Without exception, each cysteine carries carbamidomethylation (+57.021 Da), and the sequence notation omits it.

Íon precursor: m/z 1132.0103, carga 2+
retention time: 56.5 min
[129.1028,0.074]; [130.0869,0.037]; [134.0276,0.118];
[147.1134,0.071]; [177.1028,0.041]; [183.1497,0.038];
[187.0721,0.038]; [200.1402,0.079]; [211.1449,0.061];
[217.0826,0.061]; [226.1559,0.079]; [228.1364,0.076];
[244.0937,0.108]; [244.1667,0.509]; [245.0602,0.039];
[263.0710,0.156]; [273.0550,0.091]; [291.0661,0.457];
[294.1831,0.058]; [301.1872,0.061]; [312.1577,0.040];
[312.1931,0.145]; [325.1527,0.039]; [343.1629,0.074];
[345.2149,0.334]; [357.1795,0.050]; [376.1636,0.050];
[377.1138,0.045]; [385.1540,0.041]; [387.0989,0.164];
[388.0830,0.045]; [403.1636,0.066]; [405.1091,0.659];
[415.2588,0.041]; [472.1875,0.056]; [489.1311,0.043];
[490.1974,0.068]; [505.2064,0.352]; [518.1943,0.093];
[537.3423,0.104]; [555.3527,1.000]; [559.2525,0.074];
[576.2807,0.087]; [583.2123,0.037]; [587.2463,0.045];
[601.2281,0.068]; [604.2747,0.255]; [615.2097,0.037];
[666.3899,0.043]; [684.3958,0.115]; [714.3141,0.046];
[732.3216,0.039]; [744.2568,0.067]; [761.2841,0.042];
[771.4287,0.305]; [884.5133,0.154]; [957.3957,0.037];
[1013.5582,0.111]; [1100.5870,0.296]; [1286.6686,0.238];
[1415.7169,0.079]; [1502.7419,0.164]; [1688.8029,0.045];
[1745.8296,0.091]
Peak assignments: 129.1028 [y1-H2O] | 130.0869 [y1-NH3] | 147.1134 [y1] | 183.1497 [internal PI-CO] | 187.0721 [internal GE] | 211.1449 [internal PI] | 217.0826 [internal ES] | 226.1559 [y2-H2O] | 228.1364 [internal LGG] | 244.0937 [internal GGE] | 244.1667 [y2] | 294.1831 [internal PIT-H2O] | 312.1931 [internal PIT] | 343.1629 [internal N[Deamidated]LGG] | 345.2149 [y3] | 357.1795 [internal LGGE] | 377.1138 [a3] | 385.1540 [internal SEW-H2O] | 387.0989 [b3-H2O] | 388.0830 [b3-NH3] | 403.1636 [internal SEW] | 405.1091 [b3] | 490.1974 [a4] | 518.1943 [b4] | 537.3423 [y5-H2O] | 555.3527 [y5] | 615.2097 [b6-NH3] | 666.3899 [y6-H2O] | 684.3958 [y6] | 744.2568 [b7-NH3] | 761.2841 [b7] | 771.4287 [y7] | 884.5133 [y8] | 1013.5582 [y9] | 1100.5870 [y10] | 1286.6686 [y11] | 1415.7169 [y12] | 1502.7419 [y13] | 1688.8029 [y15] | 1745.8296 [y16]
Interpretation: CEN[Deamidated]LGGESEWSEISEPITPK
Probability: 0.99
Other contenders: none
PTMs: deamidation on N3; Elemental formula: C96H147N23O38S; Error: +2.8 ppm; Bond coverage: 15 of 19; Protein: Titin (TTN, Q8WZ42); Location: 31828-31847; Order not shown by the fragments: C1-N3, G6-E7, P16-I17

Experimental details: Sample organism: Homo sapiens. Conditions of this sample: clinical group: histologically normal; time: adult; material: heart; extract: basic reversed-phase peptide fractionation; method: basic reversed-phase fractionation, LTQ Orbitrap Velos; fraction: 13. Proteins were digested with trypsin. Fragmentation method: HCD.